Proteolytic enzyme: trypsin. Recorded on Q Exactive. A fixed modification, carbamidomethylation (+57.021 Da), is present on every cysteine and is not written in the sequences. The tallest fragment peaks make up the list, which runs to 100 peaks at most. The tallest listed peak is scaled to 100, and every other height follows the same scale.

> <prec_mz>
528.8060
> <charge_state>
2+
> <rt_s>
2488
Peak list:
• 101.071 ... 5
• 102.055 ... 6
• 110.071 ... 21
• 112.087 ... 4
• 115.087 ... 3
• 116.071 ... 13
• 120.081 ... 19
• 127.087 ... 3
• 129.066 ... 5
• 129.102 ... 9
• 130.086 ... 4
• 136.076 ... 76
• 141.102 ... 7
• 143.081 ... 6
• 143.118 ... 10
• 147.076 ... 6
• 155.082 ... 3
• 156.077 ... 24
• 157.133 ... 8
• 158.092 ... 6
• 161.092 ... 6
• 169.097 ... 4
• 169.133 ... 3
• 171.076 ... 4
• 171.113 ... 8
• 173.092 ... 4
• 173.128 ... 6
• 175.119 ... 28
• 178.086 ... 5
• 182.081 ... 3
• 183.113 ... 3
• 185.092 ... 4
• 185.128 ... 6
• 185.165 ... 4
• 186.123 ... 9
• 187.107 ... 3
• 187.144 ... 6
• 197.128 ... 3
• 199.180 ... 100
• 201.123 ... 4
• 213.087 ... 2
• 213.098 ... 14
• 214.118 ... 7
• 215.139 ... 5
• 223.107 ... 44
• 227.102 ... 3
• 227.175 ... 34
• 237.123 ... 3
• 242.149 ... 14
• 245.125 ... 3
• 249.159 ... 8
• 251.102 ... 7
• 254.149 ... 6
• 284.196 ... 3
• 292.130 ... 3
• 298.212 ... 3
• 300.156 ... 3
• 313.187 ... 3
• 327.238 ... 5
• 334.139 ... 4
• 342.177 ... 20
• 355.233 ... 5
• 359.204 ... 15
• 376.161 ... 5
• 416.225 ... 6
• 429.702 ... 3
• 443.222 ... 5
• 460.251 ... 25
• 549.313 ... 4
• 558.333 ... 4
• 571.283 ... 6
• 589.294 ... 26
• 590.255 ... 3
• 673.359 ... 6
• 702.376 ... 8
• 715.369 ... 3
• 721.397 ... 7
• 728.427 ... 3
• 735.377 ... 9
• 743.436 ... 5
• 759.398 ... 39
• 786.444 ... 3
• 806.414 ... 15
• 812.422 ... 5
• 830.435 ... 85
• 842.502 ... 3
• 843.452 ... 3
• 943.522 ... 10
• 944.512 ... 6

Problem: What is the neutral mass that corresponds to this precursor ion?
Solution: Multiplying (m/z − 1.00728) by 2 gives a neutral mass of 1055.597 Da.

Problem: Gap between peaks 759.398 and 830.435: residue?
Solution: That is a gap of 71.037, so it matches alanine (A) (residue mass 71.037).

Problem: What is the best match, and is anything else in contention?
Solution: LLAGLETPSR
Match probability: 0.99
Lower-ranked matches: none

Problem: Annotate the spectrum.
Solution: 101.071 -> int. AG-CO | 102.055 -> imm(E) | 112.087 -> imm(R-NH3) | 129.066 -> int. AG | 143.118 -> int. GL-CO | 157.133 -> int. LA-CO | 158.092 -> y1-NH3 | 171.113 -> int. GL | 175.119 -> y1 | 185.092 -> int. PS | 185.128 -> int. LA | 199.180 -> a2 | 227.175 -> b2 | 242.149 -> int. LAG | 245.125 -> y2-NH3 | 298.212 -> b3 | 300.156 -> int. GLE | 327.238 -> a4 | 342.177 -> y3-NH3 | 355.233 -> b4 | 359.204 -> y3 | 443.222 -> y4-NH3 | 460.251 -> y4 | 571.283 -> y5-H2O | 589.294 -> y5 | 702.376 -> y6 | 759.398 -> y7 | 812.422 -> y8-H2O | 830.435 -> y8 | 943.522 -> y9

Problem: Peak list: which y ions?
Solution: y1, y3, y4, y5, y6, y7, y8 and y9.

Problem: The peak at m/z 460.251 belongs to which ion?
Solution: The ion y4 gives the peak at m/z 460.251; it corresponds to the last 4 residues (TPSR), charge 1+.

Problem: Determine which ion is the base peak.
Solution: m/z 199.180 is due to a2, that is, the first 2 residues (LL), charge 1+, minus CO.